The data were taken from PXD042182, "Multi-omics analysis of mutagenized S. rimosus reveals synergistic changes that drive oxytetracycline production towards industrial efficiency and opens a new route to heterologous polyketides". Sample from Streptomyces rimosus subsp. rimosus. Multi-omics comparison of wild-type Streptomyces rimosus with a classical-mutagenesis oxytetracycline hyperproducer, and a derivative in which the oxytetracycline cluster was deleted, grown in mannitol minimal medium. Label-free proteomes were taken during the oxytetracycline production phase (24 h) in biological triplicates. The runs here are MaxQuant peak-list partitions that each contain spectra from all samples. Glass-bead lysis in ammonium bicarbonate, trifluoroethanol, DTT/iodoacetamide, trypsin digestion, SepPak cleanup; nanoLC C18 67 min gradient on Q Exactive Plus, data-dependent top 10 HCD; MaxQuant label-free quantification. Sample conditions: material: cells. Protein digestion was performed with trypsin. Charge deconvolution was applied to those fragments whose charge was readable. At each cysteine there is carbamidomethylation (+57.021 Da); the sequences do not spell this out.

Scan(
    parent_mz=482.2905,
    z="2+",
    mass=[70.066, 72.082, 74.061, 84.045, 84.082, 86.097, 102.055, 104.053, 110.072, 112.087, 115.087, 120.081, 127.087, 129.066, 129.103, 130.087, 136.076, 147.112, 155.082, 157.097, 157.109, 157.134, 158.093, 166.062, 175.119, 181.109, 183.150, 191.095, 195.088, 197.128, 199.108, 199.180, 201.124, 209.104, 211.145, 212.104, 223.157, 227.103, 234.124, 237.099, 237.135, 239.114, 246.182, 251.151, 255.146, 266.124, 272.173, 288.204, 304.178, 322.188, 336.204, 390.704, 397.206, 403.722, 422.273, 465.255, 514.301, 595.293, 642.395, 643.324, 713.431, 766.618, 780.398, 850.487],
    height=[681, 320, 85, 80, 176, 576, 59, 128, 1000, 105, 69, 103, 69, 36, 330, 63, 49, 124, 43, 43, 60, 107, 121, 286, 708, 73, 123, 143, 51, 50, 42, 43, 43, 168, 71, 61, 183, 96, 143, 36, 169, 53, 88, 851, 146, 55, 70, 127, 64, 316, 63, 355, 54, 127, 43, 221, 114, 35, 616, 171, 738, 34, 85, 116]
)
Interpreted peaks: y1 at 175.119 | y6 at 642.395 | y7 at 713.431 | y8 at 850.487 | b2 at 251.151 | b3 at 322.188 | y1-H2O at 157.109 | y1-NH3 at 158.093 | b3-H2O at 304.178 | a2 at 223.157 | int. HA-CO at 181.109 | int. PV at 197.128 | int. VT at 201.124 | int. HA at 209.104 | imm. P at 70.066 | imm. V at 72.082 | imm. T at 74.061 | imm. L/I at 86.097 | imm. H at 110.072 | imm. R-NH3 at 112.087
Proposed sequence: LHAPVTAVR [95%]
Modified residues: none
Chemical formula: C43H74N14O11
Calculated monoisotopic mass: 962.5661 Da
Precursor error: +0.3 ppm
Backbone bonds with an ion: 4 of 8
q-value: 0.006
Species: Streptomyces rimosus
Neutral mass: 962.566 Da
Residues the ladder does not order: P4-V8